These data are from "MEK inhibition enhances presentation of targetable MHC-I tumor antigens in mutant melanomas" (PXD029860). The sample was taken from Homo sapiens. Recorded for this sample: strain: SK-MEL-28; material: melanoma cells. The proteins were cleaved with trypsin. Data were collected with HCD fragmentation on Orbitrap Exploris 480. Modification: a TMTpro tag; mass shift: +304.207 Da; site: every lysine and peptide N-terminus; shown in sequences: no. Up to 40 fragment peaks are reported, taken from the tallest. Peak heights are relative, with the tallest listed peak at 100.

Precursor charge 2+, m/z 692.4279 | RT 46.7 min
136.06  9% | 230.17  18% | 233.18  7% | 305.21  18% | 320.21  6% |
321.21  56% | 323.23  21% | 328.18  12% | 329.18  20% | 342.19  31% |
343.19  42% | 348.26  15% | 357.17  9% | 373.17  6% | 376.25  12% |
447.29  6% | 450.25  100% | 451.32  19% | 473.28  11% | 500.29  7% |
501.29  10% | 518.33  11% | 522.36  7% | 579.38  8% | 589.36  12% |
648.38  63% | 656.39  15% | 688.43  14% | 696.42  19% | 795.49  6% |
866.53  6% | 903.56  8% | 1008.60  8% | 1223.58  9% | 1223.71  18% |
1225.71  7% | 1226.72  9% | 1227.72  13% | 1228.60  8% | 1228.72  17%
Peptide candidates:
- AAAAVSSAK | firm, 99%
Calculated mass: 1382.8379 Da
Share of listed intensity explained: 22%
Bonds covered: 7 of 8
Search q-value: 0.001
Protein match: 5-formyltetrahydrofolate cyclo-ligase (MTHFS, P49914)
Protein's organism: Homo sapiens
Precursor neutral mass: 1382.841 Da
Matched peaks: 305.21 is cleaved tag, 348.26 is a1, 376.25 is b1, 447.29 is b2, 451.32 is y1, 518.33 is b3, 522.36 is y2, 589.36 is b4, 688.43 is b5, 696.42 is y4, 795.49 is y5, 866.53 is y6, 1008.60 is y8